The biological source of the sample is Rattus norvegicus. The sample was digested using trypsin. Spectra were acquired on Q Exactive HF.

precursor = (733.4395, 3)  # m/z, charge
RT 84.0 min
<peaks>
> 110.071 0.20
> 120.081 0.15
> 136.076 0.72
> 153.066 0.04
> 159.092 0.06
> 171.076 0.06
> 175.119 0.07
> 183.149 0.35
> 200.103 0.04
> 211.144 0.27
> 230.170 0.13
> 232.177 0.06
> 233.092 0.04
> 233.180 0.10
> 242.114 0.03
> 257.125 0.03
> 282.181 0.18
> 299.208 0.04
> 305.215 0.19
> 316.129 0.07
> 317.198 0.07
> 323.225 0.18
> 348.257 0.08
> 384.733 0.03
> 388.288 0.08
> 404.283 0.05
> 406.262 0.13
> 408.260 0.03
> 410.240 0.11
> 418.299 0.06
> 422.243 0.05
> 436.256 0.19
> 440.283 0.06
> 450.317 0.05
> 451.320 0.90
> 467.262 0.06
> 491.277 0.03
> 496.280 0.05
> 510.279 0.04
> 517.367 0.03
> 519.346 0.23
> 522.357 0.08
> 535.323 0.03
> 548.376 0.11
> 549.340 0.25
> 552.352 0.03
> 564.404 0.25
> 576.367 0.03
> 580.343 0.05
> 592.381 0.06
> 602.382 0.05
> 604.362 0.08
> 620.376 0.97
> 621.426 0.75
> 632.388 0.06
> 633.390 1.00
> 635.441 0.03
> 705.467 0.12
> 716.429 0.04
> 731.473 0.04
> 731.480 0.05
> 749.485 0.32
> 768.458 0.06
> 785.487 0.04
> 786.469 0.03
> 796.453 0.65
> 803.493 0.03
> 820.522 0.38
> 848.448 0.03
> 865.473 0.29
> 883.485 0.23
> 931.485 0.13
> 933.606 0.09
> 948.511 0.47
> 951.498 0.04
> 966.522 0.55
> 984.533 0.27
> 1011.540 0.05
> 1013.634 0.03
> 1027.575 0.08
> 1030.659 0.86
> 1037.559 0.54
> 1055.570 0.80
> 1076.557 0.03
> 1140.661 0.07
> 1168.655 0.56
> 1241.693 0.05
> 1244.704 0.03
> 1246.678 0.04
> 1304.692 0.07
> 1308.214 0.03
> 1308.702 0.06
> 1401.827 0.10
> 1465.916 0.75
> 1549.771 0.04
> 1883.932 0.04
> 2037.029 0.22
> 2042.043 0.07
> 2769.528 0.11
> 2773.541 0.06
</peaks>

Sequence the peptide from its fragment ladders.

Precursor at m/z 733.4395 and 3+, hence neutral mass 2197.297 Da.

y ladder from the C-terminus, baseline water + proton = 19.018:
y1 451.320: +432.302 = K(+304.21)
y2 564.404: +113.084 = L/I
y3 621.426: +57.022 = G
y4 749.485: +128.059 = Q
y5 820.522: +71.037 = A
y6 933.606: +113.084 = L/I
y7 1030.659: +97.053 = P
From the last y ion to the intact peptide (MH+): 1167.64 = an open gap

b ladder as read from the N-terminus, with a proton (1.007) as the base:
b1 406.262: +405.255 = T with the terminal +304.21
b2 519.346: +113.084 = L/I
b3 633.390: +114.044 = N
b4 796.453: +163.063 = Y
b5 883.485: +87.032 = S
b6 984.533: +101.048 = T
b7 1055.570: +71.037 = A
b8 1168.655: +113.085 = L/I

The matched peptide reads [+304.2071]-TINYSTALPLAQGIK[+304.2071] and has a calculated mass of 2197.297 Da. Caveat: nothing in these steps tells L from I.

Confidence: very high, 99%
Peak annotations: [(136.076, "imm. Y"), (183.149, "internal LP-28"), (200.103, "internal AQ"), (211.144, "internal LP"), (257.125, "internal AQG"), (282.181, "internal ALP"), (305.215, "tag ion"), (406.262, "b1"), (410.240, "internal PLAQ"), (451.320, "y1"), (467.262, "internal PLAQG"), (519.346, "b2"), (564.404, "y2"), (580.343, "internal PLAQGI"), (621.426, "y3"), (633.390, "b3"), (731.473, "y4-18"), (749.485, "y4"), (768.458, "a4"), (796.453, "b4"), (803.493, "y5-17"), (820.522, "y5"), (865.473, "b5-18"), (883.485, "b5"), (933.606, "y6"), (966.522, "b6-18"), (984.533, "b6"), (1013.634, "y7-17"), (1027.575, "a7"), (1030.659, "y7"), (1037.559, "b7-18"), (1055.570, "b7"), (1140.661, "a8"), (1168.655, "b8")]